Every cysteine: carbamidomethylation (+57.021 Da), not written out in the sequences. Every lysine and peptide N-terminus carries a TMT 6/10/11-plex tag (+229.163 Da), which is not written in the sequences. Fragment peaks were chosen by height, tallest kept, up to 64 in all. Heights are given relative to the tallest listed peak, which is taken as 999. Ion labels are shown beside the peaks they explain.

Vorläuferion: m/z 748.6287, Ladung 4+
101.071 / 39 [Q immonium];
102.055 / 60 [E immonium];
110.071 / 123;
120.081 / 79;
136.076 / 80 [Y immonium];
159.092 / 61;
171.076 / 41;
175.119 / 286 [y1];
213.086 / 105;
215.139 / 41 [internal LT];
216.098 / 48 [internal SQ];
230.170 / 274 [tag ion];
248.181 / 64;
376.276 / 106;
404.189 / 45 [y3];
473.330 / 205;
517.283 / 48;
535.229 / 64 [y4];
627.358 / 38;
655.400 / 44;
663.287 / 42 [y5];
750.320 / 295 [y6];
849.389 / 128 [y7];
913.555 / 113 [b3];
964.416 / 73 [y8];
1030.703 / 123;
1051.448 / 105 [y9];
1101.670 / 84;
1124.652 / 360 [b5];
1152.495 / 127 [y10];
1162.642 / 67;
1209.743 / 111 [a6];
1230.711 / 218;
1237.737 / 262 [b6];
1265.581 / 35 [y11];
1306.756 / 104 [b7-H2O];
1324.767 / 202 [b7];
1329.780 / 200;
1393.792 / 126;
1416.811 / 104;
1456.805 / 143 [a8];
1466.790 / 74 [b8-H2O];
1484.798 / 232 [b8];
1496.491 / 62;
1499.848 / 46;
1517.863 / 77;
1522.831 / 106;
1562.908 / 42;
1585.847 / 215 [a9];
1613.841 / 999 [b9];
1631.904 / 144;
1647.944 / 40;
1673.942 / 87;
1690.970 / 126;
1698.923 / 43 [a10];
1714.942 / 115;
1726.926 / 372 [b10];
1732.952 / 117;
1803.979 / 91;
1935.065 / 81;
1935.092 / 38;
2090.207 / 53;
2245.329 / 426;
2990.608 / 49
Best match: YKYPNISCELLTSDVSQMNDR
Est. probability: 99%
Formula: C123[13C]8H209N31[15N]2O42S2
Calculated monoisotopic mass: 2990.4883 Da
Backbone bonds with an ion: 16 of 20
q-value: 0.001
From protein: Serine/threonine-protein phosphatase 6 regulatory subunit 3 (PPP6R3, Q5H9R7)
Taxon: Homo sapiens
Observed mass: 2990.486 Da
Order not shown by the fragments: Y1-Y3, P4-N5, N19-D20

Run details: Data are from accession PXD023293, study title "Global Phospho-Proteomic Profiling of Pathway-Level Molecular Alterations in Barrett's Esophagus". The sample under study is from Homo sapiens. The sample: material: esophageal biopsy; multiplexed: Barrett's esophagus, paired adjacent normal and non-Barrett's control biopsies. The digest was prepared with trypsin. These spectra were measured on Q Exactive HF-X. Fragments with a clear isotope pattern were recalculated as singly charged ions.